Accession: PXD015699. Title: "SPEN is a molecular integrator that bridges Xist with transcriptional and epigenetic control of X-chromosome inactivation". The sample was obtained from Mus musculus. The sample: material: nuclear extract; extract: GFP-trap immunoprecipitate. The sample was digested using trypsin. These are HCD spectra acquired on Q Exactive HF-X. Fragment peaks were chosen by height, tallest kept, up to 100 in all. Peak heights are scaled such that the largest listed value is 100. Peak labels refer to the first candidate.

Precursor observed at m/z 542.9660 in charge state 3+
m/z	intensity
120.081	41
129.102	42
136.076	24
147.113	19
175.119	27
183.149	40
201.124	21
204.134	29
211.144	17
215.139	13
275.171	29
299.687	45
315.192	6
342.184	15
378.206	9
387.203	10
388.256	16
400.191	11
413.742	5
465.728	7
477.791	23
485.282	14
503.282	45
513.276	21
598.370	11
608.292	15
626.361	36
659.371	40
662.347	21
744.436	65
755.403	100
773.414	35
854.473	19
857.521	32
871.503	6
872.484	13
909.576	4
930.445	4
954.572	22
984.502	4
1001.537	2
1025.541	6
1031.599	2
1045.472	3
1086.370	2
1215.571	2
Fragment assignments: 129.102: y1-H2O, 147.113: y1, 204.134: y2, 275.171: y3, 378.206: b7^2, 388.256: y4, 400.191: b4, 485.282: a5, 503.282: y5, 513.276: b5, 598.370: a6, 626.361: b6, 659.371: y7, 755.403: b7, 773.414: y8, 854.473: b8, 872.484: y9, 984.502: y10-NH3, 1025.541: b10
Ranked matches: {"AGDRLIEVNGVDLAGK": "99%"}
Calculated mass: 1625.8737 Da | Backbone bonds with an ion: 12 of 15 | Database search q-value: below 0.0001 | Source protein: Partitioning defective 3 homolog (Pard3, Q99NH2) | Residues: 507-522 | Observed mass: 1625.876 Da
Probably mixed in: MPISLQQIR/2 at m/z 543.31, with 175.119: y1, 342.184: b3, 744.436: y6, 857.521: y7, 954.572: y8